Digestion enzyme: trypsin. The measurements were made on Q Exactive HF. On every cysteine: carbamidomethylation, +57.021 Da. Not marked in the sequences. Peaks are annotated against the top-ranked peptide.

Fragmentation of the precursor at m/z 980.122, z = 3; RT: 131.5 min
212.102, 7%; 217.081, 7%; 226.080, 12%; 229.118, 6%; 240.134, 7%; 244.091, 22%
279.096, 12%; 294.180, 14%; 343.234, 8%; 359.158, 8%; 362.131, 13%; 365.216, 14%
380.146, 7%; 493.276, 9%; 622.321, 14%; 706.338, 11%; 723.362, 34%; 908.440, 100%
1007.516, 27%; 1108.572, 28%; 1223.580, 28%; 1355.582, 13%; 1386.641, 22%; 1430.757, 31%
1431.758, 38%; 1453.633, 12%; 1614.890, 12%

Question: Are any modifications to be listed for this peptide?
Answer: None.

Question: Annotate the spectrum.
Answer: 217.081 -> internal SE, 226.080 -> b2-H2O, 229.118 -> internal DL, 244.091 -> b2, 279.096 -> internal YD, 294.180 -> y2, 362.131 -> internal YDT-H2O, 365.216 -> y3, 380.146 -> internal YDT, 493.276 -> y4, 622.321 -> y5, 706.338 -> y6-NH3, 723.362 -> y6, 908.440 -> y8, 1007.516 -> y9, 1108.572 -> y10, 1223.580 -> y11, 1386.641 -> y12, 1453.633 -> b12

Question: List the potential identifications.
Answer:
1. ENFEDLSEKFDVVYDTVGQTEQAFK, 99%

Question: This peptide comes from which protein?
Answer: Enoyl reductase (ER) domain-containing protein (GLYMA_16G073600, I1MLW9), residues 215 to 239 (not unique: other genes encoding it, 2).